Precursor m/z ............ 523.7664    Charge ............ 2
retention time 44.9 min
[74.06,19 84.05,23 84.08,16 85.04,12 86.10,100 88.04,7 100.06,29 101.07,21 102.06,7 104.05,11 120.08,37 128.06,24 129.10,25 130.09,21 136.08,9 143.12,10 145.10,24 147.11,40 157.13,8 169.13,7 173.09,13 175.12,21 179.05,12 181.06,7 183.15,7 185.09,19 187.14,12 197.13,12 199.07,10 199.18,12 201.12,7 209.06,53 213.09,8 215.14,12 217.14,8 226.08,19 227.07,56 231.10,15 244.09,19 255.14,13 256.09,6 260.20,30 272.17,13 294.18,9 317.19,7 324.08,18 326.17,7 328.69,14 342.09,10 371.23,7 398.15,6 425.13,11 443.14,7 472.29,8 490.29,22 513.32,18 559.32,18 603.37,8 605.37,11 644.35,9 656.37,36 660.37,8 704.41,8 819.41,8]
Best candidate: ENFPSSLPR
ID confidence: 0.99
Close rivals: nothing close
Formula: C46H71N13O15
Matched intensity: 35%
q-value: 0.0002
Measured neutral mass: 1045.518 Da
Labelled peaks:
imm(L/I): 86.10
b2-NH3: 227.07
imm(F): 120.08
y6: 656.37
imm(E-H2O): 84.05
y1: 175.12
b2-H2O: 226.08
b2: 244.09
y5: 559.32
y6++: 328.69
y2: 272.17
y2-NH3: 255.14
y4: 472.29
a1: 102.06

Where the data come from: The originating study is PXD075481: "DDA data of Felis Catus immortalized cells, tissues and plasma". The sample was taken from Felis catus. Recorded for this sample: material: brain tissue; health: healthy. Peptides were produced with trypsin as the protease. MS/MS on Q Exactive HF, fragmentation by HCD.